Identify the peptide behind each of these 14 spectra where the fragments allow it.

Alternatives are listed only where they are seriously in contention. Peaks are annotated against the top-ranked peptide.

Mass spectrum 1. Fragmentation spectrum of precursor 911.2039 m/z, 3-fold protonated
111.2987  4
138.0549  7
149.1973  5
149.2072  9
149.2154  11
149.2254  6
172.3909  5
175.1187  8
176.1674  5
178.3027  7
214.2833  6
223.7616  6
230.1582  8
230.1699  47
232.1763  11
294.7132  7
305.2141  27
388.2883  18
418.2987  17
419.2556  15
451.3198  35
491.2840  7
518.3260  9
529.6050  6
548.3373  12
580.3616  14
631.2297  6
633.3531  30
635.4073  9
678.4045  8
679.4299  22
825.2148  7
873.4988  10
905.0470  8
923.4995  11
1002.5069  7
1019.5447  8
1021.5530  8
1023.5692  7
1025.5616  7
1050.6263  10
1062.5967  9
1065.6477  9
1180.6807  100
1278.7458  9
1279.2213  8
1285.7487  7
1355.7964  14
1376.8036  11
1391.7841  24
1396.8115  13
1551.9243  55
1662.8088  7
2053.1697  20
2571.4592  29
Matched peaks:
451.3198,y1+ +K[TMTpro]
580.3616,y2+ +E
679.4299,y3+ +V
923.4995,y5+ +ED
1355.7964,y6+ +K[TMTpro]
678.4045,y6++
1551.9243,y8+ +PV
419.2556,b1+ +[TMTpro]-N
518.3260,b2+ +V
633.3531,b3+ +D
1065.6477,b4+ +K[TMTpro]
1180.6807,b5+ +D
1376.8036,b7+ +PV
905.0470,b8++ +K[TMTpro]
2053.1697,b10+ +ED
548.3373,internal DK[TMTpro]
873.4988,internal PVK[TMTpro]ED
305.2141,cleaved tag
Plausible peptides: {"[TMTpro]-NVDK[TMTpro]DPVK[TMTpro]EDVEK[TMTpro]": "very strong"}
Chemical formula: C96[13C]28H207N21[15N]8O37; Intensity explained: 52%; Residues whose order the peaks leave open: P6-V7, E9-D10

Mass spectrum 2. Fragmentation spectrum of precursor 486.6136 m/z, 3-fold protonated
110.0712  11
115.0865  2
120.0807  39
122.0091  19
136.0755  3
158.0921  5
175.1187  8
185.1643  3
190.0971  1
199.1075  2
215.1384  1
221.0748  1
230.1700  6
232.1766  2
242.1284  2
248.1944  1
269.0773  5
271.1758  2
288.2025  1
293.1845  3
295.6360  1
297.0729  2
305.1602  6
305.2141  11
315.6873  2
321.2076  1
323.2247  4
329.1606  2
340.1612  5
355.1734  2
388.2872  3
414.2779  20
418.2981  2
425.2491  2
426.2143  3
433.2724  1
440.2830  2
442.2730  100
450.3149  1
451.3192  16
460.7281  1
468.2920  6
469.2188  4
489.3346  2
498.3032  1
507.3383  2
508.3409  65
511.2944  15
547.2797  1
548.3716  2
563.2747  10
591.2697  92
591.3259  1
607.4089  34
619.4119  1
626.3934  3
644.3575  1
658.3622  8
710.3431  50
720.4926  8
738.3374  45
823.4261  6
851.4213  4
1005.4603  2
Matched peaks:
451.3192,y1+ +K[+304.2071]
508.3409,y2+ +G
607.4089,y3+ +V
720.4926,y4+ +L
442.2730,b1+ +[+304.2071]-H
591.2697,b2+ +C[+45.9877]
738.3374,b3+ +F
851.4213,b4+ +L
426.2143,b4++
414.2779,a1+
563.2747,a2+
710.3431,a3+
823.4261,a4+
269.0773,internal C[+45.9877]F-CO
297.0729,internal C[+45.9877]F
110.0712,imm(H)
120.0807,imm(F)
305.2141,cleaved tag
Plausible peptides: {"[+304.2071]-HC[+45.9877]FLVGK[+304.2071]": "strong"}

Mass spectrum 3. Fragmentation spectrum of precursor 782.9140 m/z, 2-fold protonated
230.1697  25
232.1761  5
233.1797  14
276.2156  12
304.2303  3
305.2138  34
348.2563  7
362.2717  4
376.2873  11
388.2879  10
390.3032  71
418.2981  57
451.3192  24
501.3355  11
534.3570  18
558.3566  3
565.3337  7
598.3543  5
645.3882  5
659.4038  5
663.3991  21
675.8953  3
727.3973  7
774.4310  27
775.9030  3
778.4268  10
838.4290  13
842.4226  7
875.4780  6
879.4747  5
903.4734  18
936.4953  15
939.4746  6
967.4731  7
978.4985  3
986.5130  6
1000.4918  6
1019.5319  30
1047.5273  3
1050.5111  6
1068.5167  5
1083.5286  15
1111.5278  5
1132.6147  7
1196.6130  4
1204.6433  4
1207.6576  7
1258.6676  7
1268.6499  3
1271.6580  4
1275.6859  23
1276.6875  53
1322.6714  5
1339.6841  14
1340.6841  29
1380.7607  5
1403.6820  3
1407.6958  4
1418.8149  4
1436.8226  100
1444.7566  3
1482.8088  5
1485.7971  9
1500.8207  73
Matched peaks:
451.3192,y1+ +K[TMTpro]
598.3543,y2+ +M[Oxidation]
727.3973,y3+ +E
842.4226,y4+ +D
1000.4918,y6+ +GT
418.2981,b1+ +[TMTpro]-I
565.3337,b2+ +M[Oxidation]
838.4290,b5+ +GTD
967.4731,b6+ +E
534.3570,y2-CH4SO+
663.3991,y3-CH4SO+
778.4268,y4-CH4SO+
879.4747,y5-CH4SO+
936.4953,y6-CH4SO+
1083.5286,y7-CH4SO+
501.3355,b2-CH4SO+
558.3566,b3-CH4SO+
659.4038,b4-CH4SO+
774.4310,b5-CH4SO+
903.4734,b6-CH4SO+
1050.5111,b7-CH4SO+
390.3032,a1+
939.4746,a6+
305.2138,cleaved tag
Plausible peptides: {"[TMTpro]-IM[Oxidation]GTDEM[Oxidation]K[TMTpro]": "very strong"}
Chemical formula: C53[13C]14H115N11[15N]4O22S2; Intensity explained: 43%; Residues whose order the peaks leave open: G3-T4

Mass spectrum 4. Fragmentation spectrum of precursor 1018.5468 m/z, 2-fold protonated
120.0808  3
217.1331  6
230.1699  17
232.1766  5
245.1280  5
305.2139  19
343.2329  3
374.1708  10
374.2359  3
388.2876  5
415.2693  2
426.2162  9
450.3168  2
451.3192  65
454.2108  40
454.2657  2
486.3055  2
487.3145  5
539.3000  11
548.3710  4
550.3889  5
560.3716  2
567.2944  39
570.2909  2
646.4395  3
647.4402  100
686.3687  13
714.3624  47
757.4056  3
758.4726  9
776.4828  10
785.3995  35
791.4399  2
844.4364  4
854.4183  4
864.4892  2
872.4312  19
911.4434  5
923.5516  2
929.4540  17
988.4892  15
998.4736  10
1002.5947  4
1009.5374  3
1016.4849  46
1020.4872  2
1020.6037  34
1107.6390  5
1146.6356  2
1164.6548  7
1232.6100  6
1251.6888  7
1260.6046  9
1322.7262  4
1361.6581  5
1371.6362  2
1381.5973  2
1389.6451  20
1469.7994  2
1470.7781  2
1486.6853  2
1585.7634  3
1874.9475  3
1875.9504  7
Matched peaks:
451.3192,y1+ +K[+304.2071]
550.3889,y2+ +V
647.4402,y3+ +P
776.4828,y4+ +E
923.5516,y5+ +F
1020.6037,y6+ +P
1107.6390,y7+ +S
1164.6548,y8+ +G
1251.6888,y9+ +S
1322.7262,y10+ +A
1469.7994,y11+ +F
454.2108,b1+ +[+304.2071]-C[+45.9877]
567.2944,b2+ +L
714.3624,b3+ +F
785.3995,b4+ +A
872.4312,b5+ +S
929.4540,b6+ +G
1016.4849,b7+ +S
1260.6046,b9+ +PF
1389.6451,b10+ +E
1585.7634,b12+ +PV
758.4726,y4-H2O+
1002.5947,y6-H2O+
1146.6356,y8-H2O+
854.4183,b5-H2O+
911.4434,b6-H2O+
998.4736,b7-H2O+
1371.6362,b10-H2O+
426.2162,a1+
539.3000,a2+
686.3687,a3+
757.4056,a4+
844.4364,a5+
988.4892,a7+
1232.6100,a9+
1361.6581,a10+
1009.5374,parent-H2O++
217.1331,internal PF-CO
245.1280,internal PF
374.1708,internal PFE
570.2909,internal PFEPV
120.0808,imm(F)
305.2139,cleaved tag
Plausible peptides: {"[+304.2071]-C[+45.9877]LFASGSPFEPVK[+304.2071]": "strong"}

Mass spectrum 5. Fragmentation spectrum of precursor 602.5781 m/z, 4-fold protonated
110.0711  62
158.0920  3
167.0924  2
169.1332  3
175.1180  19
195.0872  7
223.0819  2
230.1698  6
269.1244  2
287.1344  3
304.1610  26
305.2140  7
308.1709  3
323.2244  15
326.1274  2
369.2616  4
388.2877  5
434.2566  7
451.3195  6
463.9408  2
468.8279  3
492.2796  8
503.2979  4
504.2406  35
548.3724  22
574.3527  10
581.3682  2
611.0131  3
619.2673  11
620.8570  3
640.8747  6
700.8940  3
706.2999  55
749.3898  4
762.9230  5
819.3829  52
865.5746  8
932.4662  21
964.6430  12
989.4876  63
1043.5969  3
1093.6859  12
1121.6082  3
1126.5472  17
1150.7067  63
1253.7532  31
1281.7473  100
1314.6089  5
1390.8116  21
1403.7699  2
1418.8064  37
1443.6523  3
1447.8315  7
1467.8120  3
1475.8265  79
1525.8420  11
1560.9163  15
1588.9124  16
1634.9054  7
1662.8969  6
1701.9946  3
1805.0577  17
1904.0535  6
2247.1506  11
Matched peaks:
175.1180,y1+ +R
304.1610,y2+ +E
504.2406,y4+ +AE
619.2673,y5+ +D
706.2999,y6+ +S
819.3829,y7+ +I
932.4662,y8+ +L
989.4876,y9+ +G
1126.5472,y10+ +H
1314.6089,y12+ +GM
1443.6523,y13+ +E
369.2616,b1++ +[TMTpro]-K[TMTpro]
865.5746,b2+ +Q
964.6430,b3+ +V
1093.6859,b4+ +E
1150.7067,b5+ +G
1281.7473,b6+ +M
1418.8064,b7+ +H
1475.8265,b8+ +G
1588.9124,b9+ +L
1701.9946,b10+ +I
1904.0535,b12+ +SD
158.0920,y1-NH3+
287.1344,y2-NH3+
700.8940,b7-H2O++
1253.7532,a6+
1390.8116,a7+
1447.8315,a8+
1560.9163,a9+
167.0924,internal HG-CO
195.0872,internal HG
308.1709,internal HGL
326.1274,internal GMH
110.0711,imm(H)
305.2140,cleaved tag
Plausible peptides: {"[TMTpro]-K[TMTpro]QVEGMHGLISDAEER": "very strong"}
Chemical formula: C90[13C]14H173N25[15N]4O33S; Intensity explained: 82%; Residues whose order the peaks leave open: A13-E14

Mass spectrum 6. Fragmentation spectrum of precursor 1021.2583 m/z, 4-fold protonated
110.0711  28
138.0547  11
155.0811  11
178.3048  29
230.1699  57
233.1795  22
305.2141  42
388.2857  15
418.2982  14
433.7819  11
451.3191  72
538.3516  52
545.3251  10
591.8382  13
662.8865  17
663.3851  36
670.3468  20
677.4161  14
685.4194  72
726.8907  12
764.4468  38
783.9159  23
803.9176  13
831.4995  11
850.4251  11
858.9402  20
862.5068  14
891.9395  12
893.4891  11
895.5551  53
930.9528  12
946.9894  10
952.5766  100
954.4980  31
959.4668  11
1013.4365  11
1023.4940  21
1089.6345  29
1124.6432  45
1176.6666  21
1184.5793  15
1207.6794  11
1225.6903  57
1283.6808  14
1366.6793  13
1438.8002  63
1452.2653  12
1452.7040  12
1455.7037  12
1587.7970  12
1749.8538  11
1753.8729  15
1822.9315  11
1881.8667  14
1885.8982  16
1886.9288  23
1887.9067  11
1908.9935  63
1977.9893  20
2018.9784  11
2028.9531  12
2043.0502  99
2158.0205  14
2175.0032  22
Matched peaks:
451.3191,y1+ +K[+304.2071]
538.3516,y2+ +S
685.4194,y3+ +F
895.5551,y5+ +PI
952.5766,y6+ +G
1089.6345,y7+ +H
545.3251,y7++
1176.6666,y8+ +S
954.4980,y15++
433.7819,b2++ +[+304.2071]-K[+304.2071]E
1124.6432,b4+ +EE
1225.6903,b5+ +T
662.8865,b6++ +V
1438.8002,b7+ +N
1587.7970,b8+ +C[+45.9877]
1023.4940,b13++
2175.0032,b14+ +E
1207.6794,b5-H2O+
2028.9531,b13-NH3+
155.0811,internal PG
110.0711,imm(H)
305.2141,cleaved tag
Plausible peptides: {"[+304.2071]-K[+304.2071]EEETVNC[+45.9877]QGSGEEPGSTNFQSHGPIFSK[+304.2071]": "strong"}

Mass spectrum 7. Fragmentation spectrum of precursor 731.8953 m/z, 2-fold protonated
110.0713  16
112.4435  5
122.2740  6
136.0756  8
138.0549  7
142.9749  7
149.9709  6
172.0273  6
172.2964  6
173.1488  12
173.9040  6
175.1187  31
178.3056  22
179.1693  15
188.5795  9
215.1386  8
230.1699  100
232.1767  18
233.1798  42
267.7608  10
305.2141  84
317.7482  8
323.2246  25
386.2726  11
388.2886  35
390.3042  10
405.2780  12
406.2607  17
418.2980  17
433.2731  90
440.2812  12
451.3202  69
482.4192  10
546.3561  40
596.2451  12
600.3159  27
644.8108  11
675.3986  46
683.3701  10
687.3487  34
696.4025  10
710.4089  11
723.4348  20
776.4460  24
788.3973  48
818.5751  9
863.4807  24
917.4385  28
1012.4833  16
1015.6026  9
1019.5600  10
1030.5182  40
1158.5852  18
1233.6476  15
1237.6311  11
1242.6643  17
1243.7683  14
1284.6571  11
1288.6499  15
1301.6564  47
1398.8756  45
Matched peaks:
451.3202,y1+ +K[+304.2071]
600.3159,y2+ +C[+45.9877]
687.3487,y3+ +S
788.3973,y4+ +T
917.4385,y5+ +E
1030.5182,y6+ +L
433.2731,b1+ +[+304.2071]-Q
546.3561,b2+ +L
675.3986,b3+ +E
776.4460,b4+ +T
863.4807,b5+ +S
1012.4833,b6+ +C[+45.9877]
405.2780,a1+
305.2141,cleaved tag
Plausible peptides: {"[+304.2071]-QLETSC[+45.9877]K[+304.2071]": "strong"}

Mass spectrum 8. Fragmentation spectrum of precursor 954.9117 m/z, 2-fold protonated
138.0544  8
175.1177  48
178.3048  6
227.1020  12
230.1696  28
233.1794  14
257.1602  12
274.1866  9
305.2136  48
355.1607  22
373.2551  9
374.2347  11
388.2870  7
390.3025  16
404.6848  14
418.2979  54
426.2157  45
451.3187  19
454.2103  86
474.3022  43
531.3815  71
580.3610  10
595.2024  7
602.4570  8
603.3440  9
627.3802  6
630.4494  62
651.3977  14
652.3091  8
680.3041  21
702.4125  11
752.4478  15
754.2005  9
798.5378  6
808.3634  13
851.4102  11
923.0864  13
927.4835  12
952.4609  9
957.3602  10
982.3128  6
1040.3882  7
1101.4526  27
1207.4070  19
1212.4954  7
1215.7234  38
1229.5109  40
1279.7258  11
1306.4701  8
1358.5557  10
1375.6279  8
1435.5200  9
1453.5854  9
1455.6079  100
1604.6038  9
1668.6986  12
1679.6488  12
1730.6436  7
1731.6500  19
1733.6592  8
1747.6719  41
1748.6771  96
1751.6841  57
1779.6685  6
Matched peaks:
175.1177,y1+ +R
274.1866,y2+ +V
373.2551,y3+ +V
474.3022,y4+ +T
603.3440,y5+ +E
702.4125,y6+ +V
851.4102,y7+ +C[+45.9877]
952.4609,y8+ +T
1101.4526,y9+ +C[+45.9877]
1229.5109,y10+ +Q
1358.5557,y11+ +E
1455.6079,y12+ +P
454.2103,b1+ +[+304.2071]-C[+45.9877]
680.3041,b3+ +PE
808.3634,b4+ +Q
957.3602,b5+ +C[+45.9877]
1207.4070,b7+ +TC[+45.9877]
1306.4701,b8+ +V
1435.5200,b9+ +E
257.1602,y2-NH3+
1212.4954,y10-NH3+
1040.3882,b6-H2O+
652.3091,a3+
227.1020,internal PE
355.1607,internal PEQ
754.2005,internal PEQC[+45.9877]TC[+45.9877]
305.2136,cleaved tag
Plausible peptides: {"[+304.2071]-C[+45.9877]PEQC[+45.9877]TC[+45.9877]VETVVR": "strong"}

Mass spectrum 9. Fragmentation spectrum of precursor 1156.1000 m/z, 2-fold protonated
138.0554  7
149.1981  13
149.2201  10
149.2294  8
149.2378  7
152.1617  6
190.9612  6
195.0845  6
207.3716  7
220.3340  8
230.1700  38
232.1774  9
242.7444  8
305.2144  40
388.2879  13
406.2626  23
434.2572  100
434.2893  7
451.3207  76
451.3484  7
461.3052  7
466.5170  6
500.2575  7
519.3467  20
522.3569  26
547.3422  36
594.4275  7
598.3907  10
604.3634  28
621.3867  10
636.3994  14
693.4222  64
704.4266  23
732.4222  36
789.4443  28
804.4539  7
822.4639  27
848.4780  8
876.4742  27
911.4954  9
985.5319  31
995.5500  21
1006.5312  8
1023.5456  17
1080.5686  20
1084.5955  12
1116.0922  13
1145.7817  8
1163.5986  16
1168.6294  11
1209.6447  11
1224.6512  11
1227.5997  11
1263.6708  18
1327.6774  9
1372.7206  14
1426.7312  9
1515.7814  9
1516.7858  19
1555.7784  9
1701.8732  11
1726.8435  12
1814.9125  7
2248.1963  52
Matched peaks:
451.3207,y1+ +K[TMTpro]
522.3569,y2+ +A
636.3994,y3+ +N
693.4222,y4+ +G
822.4639,y5+ +E
985.5319,y6+ +Y
1084.5955,y7+ +V
434.2572,b1+ +[TMTpro]-E
547.3422,b2+ +L
604.3634,b3+ +G
732.4222,b4+ +Q
789.4443,b5+ +G
876.4742,b6+ +S
1023.5456,b7+ +F
1080.5686,b8+ +G
1227.5997,b9+ +M[Oxidation]
434.2893,y1-NH3+
804.4539,y5-H2O+
1224.6512,y9-CH4SO+
1515.7814,y12-CH4SO+
1163.5986,b9-CH4SO+
406.2626,a1+
519.3467,a2+
704.4266,a4+
848.4780,a6+
995.5500,a7+
305.2144,cleaved tag
Plausible peptides: {"[TMTpro]-ELGQGSFGM[Oxidation]VYEGNAK[TMTpro]": "very strong"}
Chemical formula: C89[13C]14H161N21[15N]4O32S; Intensity explained: 64%; Residues whose order the peaks leave open: none

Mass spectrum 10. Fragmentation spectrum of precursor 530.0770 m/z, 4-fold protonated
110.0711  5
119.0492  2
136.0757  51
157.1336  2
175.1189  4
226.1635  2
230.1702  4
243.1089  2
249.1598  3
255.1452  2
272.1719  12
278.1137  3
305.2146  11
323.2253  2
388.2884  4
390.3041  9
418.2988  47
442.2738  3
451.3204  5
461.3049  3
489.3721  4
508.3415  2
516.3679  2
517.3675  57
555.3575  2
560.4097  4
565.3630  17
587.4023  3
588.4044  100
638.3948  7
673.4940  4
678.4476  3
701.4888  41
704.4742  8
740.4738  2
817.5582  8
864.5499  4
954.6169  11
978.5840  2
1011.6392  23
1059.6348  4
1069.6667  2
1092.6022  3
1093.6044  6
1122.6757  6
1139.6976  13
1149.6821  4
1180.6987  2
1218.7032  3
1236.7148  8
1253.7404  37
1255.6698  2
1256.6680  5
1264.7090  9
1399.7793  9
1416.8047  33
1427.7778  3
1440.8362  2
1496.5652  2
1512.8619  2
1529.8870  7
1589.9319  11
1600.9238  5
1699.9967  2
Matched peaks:
175.1189,y1+ +R
272.1719,y2+ +P
704.4742,y3+ +K[TMTpro]
817.5582,y4+ +I
954.6169,y5+ +H
1011.6392,y6+ +G
1139.6976,y7+ +Q
1253.7404,y8+ +N
1416.8047,y9+ +Y
1529.8870,y10+ +L
1600.9238,y11+ +A
1699.9967,y12+ +V
418.2988,b1+ +[TMTpro]-L
517.3675,b2+ +V
588.4044,b3+ +A
701.4888,b4+ +L
864.5499,b5+ +Y
255.1452,y2-NH3+
1122.6757,y7-NH3+
1236.7148,y8-NH3+
1399.7793,y9-NH3+
1512.8619,y10-NH3+
390.3041,a1+
489.3721,a2+
560.4097,a3+
673.4940,a4+
243.1089,internal NQ
278.1137,internal YN
740.4738,internal GHIK[TMTpro]
110.0711,imm(H)
136.0757,imm(Y)
305.2146,cleaved tag
Plausible peptides: {"[TMTpro]-LVALYNQGHIK[TMTpro]PR": "very strong"}
Chemical formula: C85[13C]14H163N23[15N]4O23; Intensity explained: 81%; Residues whose order the peaks leave open: none

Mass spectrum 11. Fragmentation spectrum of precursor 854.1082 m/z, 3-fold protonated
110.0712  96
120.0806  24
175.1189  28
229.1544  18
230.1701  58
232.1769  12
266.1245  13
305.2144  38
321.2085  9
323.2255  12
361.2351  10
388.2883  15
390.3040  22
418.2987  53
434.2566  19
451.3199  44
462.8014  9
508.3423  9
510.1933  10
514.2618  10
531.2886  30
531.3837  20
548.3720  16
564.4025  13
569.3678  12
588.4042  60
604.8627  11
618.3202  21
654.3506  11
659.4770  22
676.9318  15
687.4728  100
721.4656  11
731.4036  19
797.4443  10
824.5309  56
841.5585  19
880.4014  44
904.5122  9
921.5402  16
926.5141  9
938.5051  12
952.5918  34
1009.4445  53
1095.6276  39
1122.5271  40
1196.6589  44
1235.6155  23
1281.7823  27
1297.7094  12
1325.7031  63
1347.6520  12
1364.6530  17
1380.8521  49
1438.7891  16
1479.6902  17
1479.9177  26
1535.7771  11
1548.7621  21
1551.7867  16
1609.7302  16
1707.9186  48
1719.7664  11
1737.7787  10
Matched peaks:
175.1189,y1+ +R
531.2886,y5+
618.3202,y6+ +S
731.4036,y7+ +L
880.4014,y8+ +C[+45.9877]
1009.4445,y9+ +E
1122.5271,y10+ +L
1235.6155,y11+ +L
1364.6530,y12+ +E
1479.6902,y13+ +D
418.2987,b1+ +[+304.2071]-I
531.3837,b2+ +I
588.4042,b3+ +G
687.4728,b4+ +V
824.5309,b5+ +H
952.5918,b6+ +Q
1196.6589,b8+ +ED
1325.7031,b9+ +E
1438.7891,b10+ +L
514.2618,y5-NH3+
1719.7664,y15-NH3+
654.3506,b9-H2O++
390.3040,a1+
659.4770,a4+
1297.7094,a9+
266.1245,internal HQ
510.1933,internal HQED
110.0712,imm(H)
305.2144,cleaved tag
Plausible peptides: {"[+304.2071]-IIGVHQEDELLEC[+45.9877]LSPATSR": "strong"}

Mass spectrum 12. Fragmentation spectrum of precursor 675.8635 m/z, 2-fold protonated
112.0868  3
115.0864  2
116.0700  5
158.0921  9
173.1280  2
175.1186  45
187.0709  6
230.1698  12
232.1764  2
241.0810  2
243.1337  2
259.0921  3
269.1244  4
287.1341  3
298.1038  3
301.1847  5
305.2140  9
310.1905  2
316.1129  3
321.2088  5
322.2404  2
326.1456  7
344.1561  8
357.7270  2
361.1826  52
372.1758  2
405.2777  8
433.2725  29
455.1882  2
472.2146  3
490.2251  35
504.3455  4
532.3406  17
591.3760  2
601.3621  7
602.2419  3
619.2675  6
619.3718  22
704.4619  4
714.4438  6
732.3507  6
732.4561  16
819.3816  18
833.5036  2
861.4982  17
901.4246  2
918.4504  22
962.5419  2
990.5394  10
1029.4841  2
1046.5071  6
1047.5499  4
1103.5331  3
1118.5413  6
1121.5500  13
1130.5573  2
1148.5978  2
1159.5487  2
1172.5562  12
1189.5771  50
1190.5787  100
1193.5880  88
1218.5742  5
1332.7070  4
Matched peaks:
175.1186,y1+ +R
361.1826,y3+ +GE
490.2251,y4+ +E
619.2675,y5+ +E
732.3507,y6+ +I
819.3816,y7+ +S
918.4504,y8+ +V
433.2725,b1+ +[TMTpro]-Q
532.3406,b2+ +V
619.3718,b3+ +S
732.4561,b4+ +I
861.4982,b5+ +E
990.5394,b6+ +E
158.0921,y1-NH3+
287.1341,y2-NH3+
344.1561,y3-NH3+
472.2146,y4-H2O+
602.2419,y5-NH3+
901.4246,y8-NH3+
601.3621,b3-H2O+
714.4438,b4-H2O+
405.2777,a1+
504.3455,a2+
591.3760,a3+
704.4619,a4+
833.5036,a5+
962.5419,a6+
187.0709,internal EG
241.0810,internal EE-H2O
243.1337,internal IE
259.0921,internal EE
298.1038,internal EEG-H2O
316.1129,internal EEG
372.1758,internal IEE
112.0868,imm(R-NH3)
305.2140,cleaved tag
Plausible peptides: {"[TMTpro]-QVSIEEGER": "very strong"}
Chemical formula: C50[13C]7H96N14[15N]2O21; Intensity explained: 53%; Residues whose order the peaks leave open: G7-E8

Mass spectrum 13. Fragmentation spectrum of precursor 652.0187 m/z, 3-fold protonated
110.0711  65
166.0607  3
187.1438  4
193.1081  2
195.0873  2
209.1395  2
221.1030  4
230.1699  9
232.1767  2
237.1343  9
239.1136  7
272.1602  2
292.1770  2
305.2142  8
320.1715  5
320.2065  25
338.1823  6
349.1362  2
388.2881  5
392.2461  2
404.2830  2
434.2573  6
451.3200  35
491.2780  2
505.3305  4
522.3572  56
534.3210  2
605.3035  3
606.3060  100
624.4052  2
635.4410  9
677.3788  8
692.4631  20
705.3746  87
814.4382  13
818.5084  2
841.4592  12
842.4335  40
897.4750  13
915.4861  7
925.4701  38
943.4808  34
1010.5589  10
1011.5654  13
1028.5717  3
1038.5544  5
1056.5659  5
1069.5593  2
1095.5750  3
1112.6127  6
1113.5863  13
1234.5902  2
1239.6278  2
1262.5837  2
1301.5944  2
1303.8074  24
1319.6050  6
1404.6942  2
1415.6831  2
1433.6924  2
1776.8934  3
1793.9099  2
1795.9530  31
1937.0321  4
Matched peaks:
451.3200,y1+ +K[+304.2071]
522.3572,y2+ +A
635.4410,y3+ +I
692.4631,y4+ +G
841.4592,y5+ +C[+45.9877]
1011.5654,y7+ +LG
1112.6127,y8+ +T
434.2573,b1+ +[+304.2071]-E
491.2780,b2+ +G
606.3060,b3+ +D
705.3746,b4+ +V
842.4335,b5+ +H
943.4808,b6+ +T
1056.5659,b7+ +L
1113.5863,b8+ +G
1262.5837,b9+ +C[+45.9877]
1319.6050,b10+ +G
505.3305,y2-NH3+
925.4701,b6-H2O+
1038.5544,b7-H2O+
1095.5750,b8-H2O+
1301.5944,b10-H2O+
677.3788,a4+
814.4382,a5+
915.4861,a6+
1028.5717,a7+
1234.5902,a9+
209.1395,internal VH-CO
221.1030,internal HT-H2O
237.1343,internal VH
239.1136,internal HT
272.1602,internal TLG
320.1715,internal VHT-H2O
338.1823,internal VHT
110.0711,imm(H)
305.2142,cleaved tag
Plausible peptides: {"[+304.2071]-EGDVHTLGC[+45.9877]GIAK[+304.2071]": "strong"}

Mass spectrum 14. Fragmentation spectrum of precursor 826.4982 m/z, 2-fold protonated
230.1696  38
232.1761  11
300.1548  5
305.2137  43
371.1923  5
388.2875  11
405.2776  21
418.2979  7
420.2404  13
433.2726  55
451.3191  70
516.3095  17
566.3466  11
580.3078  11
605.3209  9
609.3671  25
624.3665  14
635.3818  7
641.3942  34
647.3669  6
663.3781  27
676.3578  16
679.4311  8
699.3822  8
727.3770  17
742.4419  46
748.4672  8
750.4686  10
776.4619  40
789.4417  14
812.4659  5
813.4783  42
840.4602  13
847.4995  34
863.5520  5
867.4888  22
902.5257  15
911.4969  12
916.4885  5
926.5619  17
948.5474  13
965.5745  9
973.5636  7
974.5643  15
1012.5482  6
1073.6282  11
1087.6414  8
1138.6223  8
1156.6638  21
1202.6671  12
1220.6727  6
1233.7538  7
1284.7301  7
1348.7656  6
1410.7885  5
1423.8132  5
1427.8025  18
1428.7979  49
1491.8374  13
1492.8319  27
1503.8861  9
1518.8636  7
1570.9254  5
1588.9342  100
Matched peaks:
451.3191,y1+ +K[TMTpro]
418.2979,b1+ +[TMTpro]-I
647.3669,b3+ +ND
305.2137,cleaved tag
Plausible peptides: {"[TMTpro]-INDVDLINK[TMTpro]": "moderate"}

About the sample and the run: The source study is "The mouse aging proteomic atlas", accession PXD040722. Sample from Mus musculus. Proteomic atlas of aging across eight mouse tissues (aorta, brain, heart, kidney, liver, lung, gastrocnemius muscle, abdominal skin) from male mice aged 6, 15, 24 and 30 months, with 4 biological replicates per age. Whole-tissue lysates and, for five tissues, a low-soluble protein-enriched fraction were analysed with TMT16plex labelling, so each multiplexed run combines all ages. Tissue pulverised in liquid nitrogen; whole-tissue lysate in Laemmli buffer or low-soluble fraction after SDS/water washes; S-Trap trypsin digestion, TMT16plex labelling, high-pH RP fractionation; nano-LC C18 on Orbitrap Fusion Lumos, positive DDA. Digestion was done with trypsin. Instrument: Orbitrap Fusion Lumos.